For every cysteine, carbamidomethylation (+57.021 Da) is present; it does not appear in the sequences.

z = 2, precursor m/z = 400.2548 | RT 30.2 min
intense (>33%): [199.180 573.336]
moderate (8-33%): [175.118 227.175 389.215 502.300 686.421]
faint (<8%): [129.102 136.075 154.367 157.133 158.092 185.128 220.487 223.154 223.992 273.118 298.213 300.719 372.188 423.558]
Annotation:
y1	175.118
y4	502.300
y5	573.336
y6	686.421
b2	227.175
b3	298.213
y1-17	158.092
a2	199.180
int IA-28	157.133
int IA	185.128
Matches: {"IIADVIR": "high, 95%"}
Chemical formula: C36H66N10O10
Theoretical neutral mass: 798.4963 Da
Precursor mass error: -1.6 ppm
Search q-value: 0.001
Measured neutral mass: 798.495 Da
Residues the ladder does not order: D4-I6

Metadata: The proteins underwent trypsin digestion. Note that the data were acquired on Q Exactive HF with HCD fragmentation.